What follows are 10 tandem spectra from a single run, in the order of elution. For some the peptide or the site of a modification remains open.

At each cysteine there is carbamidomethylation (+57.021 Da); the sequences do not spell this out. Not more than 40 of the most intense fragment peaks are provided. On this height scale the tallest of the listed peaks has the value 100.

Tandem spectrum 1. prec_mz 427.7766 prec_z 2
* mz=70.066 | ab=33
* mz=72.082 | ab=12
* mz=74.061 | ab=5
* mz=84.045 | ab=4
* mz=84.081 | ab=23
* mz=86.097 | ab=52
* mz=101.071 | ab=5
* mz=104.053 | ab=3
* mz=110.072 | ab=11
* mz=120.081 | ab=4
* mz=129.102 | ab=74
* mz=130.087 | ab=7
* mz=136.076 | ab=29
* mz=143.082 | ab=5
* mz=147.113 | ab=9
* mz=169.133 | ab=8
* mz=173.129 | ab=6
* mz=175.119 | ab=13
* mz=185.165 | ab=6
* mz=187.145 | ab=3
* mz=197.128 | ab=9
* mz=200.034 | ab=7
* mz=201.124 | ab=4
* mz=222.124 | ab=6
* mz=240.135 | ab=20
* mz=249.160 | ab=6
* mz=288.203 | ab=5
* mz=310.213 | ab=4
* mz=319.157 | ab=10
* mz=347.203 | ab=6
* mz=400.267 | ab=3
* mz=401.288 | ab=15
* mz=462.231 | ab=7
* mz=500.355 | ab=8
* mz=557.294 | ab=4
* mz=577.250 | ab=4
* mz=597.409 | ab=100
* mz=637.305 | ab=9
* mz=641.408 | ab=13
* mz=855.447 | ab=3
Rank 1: EKPVIIR, probability 95%
PTMs: none | Elemental formula: C39H71N11O10
Peaks accounted for: 70.066 [imm(P)], 72.082 [imm(V)], 84.045 [imm(E-18)], 84.081 [imm(K-17)], 86.097 [imm(L/I)], 169.133 [int(PV-28)], 175.119 [y1], 197.128 [int(PV)], 240.135 [b2-18], 288.203 [y2], 310.213 [int(PVI)], 401.288 [y3], 500.355 [y4], 597.409 [y5]

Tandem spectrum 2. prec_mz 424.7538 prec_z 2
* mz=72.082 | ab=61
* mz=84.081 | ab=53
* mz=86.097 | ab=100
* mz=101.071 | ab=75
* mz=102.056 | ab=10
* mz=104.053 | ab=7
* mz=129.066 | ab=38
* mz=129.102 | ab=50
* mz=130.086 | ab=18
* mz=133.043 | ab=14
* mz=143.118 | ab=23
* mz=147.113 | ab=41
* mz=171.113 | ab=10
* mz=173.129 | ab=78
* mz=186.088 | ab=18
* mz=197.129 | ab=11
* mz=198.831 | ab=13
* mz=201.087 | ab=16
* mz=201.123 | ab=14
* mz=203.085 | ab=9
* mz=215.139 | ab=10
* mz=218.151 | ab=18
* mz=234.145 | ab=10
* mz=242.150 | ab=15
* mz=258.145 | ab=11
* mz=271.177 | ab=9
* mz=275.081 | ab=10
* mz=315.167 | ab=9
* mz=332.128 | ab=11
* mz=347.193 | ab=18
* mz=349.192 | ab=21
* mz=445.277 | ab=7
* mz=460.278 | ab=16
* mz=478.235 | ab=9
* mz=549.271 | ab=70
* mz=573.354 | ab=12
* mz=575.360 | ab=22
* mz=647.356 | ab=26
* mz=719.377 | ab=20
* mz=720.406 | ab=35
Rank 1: KGFEIVR, probability 40%
Peaks accounted for: 72.082 [imm(V)], 84.081 [imm(K-17)], 86.097 [imm(L/I)], 102.056 [imm(E)], 720.406 [y6]

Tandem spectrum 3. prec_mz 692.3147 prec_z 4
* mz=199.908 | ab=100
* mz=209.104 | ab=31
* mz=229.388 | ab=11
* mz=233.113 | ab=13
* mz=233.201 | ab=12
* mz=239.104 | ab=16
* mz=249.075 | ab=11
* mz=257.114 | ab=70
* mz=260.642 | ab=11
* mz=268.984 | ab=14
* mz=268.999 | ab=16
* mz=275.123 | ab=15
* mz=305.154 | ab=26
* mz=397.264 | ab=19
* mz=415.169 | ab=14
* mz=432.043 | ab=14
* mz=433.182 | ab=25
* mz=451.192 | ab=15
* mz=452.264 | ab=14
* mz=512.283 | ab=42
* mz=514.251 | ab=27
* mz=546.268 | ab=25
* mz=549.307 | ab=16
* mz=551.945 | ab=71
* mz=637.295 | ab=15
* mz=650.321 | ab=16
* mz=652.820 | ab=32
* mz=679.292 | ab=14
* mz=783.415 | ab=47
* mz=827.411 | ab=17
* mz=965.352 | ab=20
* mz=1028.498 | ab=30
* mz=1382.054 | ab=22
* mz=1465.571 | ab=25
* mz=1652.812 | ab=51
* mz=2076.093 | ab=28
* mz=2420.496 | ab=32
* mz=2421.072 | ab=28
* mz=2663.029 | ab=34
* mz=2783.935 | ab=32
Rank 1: no peptide assigned

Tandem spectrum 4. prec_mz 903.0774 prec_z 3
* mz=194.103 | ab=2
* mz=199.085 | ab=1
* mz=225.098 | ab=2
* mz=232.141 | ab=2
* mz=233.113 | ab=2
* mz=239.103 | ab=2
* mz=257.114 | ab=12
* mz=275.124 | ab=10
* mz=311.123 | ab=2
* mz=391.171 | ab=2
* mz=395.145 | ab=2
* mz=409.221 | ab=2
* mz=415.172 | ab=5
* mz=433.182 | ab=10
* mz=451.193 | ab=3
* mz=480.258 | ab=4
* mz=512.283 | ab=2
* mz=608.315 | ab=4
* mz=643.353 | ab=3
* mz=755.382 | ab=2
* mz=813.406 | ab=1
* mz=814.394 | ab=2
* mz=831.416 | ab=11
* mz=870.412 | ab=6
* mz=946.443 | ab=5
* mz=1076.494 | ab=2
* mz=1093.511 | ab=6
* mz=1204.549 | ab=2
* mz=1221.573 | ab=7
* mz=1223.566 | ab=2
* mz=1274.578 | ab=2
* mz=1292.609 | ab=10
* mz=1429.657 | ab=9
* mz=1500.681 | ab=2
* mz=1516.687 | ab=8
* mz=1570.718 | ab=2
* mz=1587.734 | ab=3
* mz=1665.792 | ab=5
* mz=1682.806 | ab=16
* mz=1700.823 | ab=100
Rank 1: none found

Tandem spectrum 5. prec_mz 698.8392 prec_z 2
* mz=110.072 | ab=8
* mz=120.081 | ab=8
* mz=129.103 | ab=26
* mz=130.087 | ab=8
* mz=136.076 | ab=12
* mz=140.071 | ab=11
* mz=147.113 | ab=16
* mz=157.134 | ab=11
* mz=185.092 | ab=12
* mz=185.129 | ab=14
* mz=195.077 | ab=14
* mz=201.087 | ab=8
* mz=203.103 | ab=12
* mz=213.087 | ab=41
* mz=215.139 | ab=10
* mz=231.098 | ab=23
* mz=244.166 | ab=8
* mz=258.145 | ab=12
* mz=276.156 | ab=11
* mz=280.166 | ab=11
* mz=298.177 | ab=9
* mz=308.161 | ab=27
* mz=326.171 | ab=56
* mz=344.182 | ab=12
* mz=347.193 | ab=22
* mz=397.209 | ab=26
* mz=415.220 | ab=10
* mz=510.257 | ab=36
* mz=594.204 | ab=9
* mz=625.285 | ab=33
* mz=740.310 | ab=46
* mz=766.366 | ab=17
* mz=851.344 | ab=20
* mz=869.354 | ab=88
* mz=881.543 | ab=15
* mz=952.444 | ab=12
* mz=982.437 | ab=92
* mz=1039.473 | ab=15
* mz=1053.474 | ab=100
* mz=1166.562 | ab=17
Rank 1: no peptide assigned

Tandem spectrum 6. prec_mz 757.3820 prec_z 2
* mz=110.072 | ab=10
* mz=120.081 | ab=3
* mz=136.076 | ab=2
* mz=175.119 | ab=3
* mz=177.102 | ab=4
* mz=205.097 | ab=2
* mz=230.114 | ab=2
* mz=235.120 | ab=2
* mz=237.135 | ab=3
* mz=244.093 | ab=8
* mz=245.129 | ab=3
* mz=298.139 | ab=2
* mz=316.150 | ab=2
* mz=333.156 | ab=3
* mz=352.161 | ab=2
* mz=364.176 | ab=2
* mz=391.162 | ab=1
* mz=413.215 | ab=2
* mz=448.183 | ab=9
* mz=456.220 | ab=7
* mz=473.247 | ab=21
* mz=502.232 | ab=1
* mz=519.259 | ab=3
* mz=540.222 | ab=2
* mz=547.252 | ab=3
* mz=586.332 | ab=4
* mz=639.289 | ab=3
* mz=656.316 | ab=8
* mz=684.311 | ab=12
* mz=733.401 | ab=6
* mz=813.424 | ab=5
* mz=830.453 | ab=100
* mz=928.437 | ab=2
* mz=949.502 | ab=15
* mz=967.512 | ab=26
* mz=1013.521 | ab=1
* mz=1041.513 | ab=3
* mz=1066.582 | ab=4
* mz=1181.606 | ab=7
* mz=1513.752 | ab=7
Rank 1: MIDLLAQMEFFR, probability 45%
Peaks accounted for: 120.081 [imm(F)], 175.119 [y1], 245.129 [b2], 473.247 [b4], 586.332 [b5], 928.437 [y7], 1041.513 [y8], 1513.752 [precursor]

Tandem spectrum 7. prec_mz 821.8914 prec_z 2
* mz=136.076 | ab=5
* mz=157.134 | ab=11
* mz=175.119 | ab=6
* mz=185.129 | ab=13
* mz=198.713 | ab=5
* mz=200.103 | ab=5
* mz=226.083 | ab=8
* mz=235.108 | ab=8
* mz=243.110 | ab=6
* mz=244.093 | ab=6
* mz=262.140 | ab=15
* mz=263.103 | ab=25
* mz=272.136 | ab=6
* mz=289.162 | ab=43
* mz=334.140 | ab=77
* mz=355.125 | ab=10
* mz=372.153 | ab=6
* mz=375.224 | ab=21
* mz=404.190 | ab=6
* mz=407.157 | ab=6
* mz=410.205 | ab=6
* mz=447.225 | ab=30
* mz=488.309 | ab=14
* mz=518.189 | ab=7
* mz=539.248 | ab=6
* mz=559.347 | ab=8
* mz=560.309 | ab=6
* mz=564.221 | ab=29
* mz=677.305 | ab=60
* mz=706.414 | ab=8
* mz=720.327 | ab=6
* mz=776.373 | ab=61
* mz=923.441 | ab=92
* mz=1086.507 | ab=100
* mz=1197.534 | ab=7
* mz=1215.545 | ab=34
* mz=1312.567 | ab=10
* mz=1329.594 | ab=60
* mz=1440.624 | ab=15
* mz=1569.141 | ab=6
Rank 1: no peptide assigned
Some peaks fit a peptide that may have been co-isolated: LAQNEYFVLCDNR (2+), giving 175.119 [y1], 185.129 [b2], 289.162 [y2], 404.190 [y3], 564.221 [y4], 677.305 [y5], 776.373 [y6], 923.441 [y7], 1086.507 [y8], 1215.545 [y9], 1329.594 [y10]

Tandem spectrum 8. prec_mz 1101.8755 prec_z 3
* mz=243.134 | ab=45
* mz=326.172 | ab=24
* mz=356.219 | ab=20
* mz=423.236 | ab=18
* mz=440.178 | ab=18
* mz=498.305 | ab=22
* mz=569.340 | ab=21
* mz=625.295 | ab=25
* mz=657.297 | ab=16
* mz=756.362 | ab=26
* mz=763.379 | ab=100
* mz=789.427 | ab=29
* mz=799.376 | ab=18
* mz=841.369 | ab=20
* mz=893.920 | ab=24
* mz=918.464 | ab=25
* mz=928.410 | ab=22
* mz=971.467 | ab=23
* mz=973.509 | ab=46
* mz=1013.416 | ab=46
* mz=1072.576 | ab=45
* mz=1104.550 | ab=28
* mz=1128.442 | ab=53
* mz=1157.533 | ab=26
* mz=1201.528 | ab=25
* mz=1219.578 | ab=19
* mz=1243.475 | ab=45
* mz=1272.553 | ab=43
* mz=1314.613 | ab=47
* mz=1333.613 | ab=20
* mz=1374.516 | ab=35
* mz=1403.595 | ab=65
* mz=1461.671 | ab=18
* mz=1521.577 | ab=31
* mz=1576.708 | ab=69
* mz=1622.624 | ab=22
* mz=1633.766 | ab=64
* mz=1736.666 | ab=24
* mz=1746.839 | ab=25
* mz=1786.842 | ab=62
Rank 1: no peptide assigned
Some peaks fit a peptide that may have been co-isolated: NGDGIIGYVLCIGDVGHNDSK (2+), giving 657.297 [y6], 756.362 [y7], 928.410 [y9], 1201.528 [y11], 1314.613 [y12], 1633.766 [y15], 1746.839 [y16]

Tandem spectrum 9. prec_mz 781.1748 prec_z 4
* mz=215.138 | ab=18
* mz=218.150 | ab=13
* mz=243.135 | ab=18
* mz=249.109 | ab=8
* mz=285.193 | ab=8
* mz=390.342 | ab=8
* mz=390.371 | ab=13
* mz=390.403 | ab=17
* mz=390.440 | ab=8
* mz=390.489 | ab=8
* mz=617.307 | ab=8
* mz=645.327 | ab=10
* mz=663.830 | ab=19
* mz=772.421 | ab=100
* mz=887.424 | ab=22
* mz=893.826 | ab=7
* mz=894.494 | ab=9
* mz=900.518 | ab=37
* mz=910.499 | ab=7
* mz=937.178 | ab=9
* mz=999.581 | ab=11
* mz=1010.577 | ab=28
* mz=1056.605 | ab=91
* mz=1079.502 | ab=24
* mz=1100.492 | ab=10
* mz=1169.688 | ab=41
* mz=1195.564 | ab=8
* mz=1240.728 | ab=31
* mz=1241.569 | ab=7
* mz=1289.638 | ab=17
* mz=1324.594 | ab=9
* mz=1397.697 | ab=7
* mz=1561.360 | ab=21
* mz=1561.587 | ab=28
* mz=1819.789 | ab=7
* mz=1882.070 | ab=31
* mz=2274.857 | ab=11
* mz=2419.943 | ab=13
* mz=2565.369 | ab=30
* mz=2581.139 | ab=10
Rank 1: no reliable match

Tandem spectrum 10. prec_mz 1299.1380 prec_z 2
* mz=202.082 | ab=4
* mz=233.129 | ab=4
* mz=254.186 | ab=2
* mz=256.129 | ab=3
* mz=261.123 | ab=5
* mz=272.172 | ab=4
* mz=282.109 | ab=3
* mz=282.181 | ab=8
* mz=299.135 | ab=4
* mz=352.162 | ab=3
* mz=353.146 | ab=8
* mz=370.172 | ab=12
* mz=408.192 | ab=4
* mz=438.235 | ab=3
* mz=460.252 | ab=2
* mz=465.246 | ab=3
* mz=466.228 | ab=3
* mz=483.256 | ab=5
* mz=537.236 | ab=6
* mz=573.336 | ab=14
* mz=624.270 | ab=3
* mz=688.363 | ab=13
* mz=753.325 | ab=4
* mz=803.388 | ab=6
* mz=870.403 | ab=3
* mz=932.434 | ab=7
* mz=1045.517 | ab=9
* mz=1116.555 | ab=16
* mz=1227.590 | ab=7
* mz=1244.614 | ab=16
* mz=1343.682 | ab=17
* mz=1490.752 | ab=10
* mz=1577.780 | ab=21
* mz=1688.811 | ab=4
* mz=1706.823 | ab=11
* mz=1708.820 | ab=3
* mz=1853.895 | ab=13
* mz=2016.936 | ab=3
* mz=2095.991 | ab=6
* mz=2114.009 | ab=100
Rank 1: unassigned
Some peaks fit a peptide that may have been co-isolated: NSPALPYFESFVQALEDDLSTPR (2+), giving 202.082 [b2], 272.172 [y2], 299.135 [b3], 370.172 [b4], 460.252 [y4], 483.256 [b5], 573.336 [y5], 688.363 [y6], 803.388 [y7], 932.434 [y8], 1045.517 [y9], 1116.555 [y10], 1244.614 [y11], 1343.682 [y12], 1490.752 [y13], 1577.780 [y14], 1706.823 [y15], 1853.895 [y16], 2114.009 [y18]

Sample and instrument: Sample conditions: organism: Treponema phagedenis; material: cell pellet. Enzyme: trypsin. Instrument = Q Exactive.